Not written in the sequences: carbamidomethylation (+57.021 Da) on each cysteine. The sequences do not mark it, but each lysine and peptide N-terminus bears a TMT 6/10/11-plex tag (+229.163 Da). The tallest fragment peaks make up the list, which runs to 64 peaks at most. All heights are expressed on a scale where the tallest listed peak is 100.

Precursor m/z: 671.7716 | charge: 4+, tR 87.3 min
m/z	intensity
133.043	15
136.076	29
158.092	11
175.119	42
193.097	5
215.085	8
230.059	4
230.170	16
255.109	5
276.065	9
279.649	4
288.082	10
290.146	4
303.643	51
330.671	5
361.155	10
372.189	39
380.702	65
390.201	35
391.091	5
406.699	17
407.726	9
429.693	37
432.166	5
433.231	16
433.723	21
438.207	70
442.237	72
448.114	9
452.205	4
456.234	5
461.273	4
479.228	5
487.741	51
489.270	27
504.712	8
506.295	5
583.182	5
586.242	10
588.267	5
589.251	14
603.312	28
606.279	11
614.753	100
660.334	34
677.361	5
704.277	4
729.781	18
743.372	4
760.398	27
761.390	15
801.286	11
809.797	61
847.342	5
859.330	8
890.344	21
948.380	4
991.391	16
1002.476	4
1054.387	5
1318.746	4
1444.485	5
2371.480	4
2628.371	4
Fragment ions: imm C(cam) = 133.04; imm Y = 136.08; y1-NH3 = 158.09; y1 = 175.12; whole tag = 230.17; internal CD = 276.07; internal DDG = 288.08; y2 = 290.15; y4²⁺ = 303.64; y5²⁺ = 361.16; b1 = 390.20; internal CDD = 391.09; internal DCR = 432.17; internal CDDG = 448.11; a2 = 461.27; b2 = 489.27; y8²⁺ = 504.71; y9²⁺ = 586.24; y4-H2O = 588.27; y4-NH3 = 589.25; b3 = 603.31; y4 = 606.28; y10²⁺ = 614.75; b4 = 660.33; y5-NH3 = 704.28; y12²⁺ = 729.78; b5-CH4SO = 743.37; y13-NH3²⁺ = 801.29; y13²⁺ = 809.80; y14²⁺ = 859.33; y7-NH3 = 890.34; y8-NH3 = 991.39; b7-CH4SO = 1002.48
Match: CVNGM[Oxidation]CVCDDGYTGEDCRDR, 90%
Calculated monoisotopic mass: 2683.0392 Da | Error: +6.7 ppm | Share of listed intensity explained: 55% | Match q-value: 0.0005 | Organism: Homo sapiens | Order not shown by the fragments: M5-C6, T13-E15, C17-R18

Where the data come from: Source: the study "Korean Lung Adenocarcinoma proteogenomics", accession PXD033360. Material from Homo sapiens was analysed. Sample conditions: material: lung tissue; clinical group: never-smoker lung adenocarcinoma without EGFR or ALK alteration; extract: tryptic peptides, high-pH reversed-phase fraction, global proteome; fraction: 10. Proteolysis was carried out with trypsin. The spectra come from Q Exactive, and fragmentation was by HCD.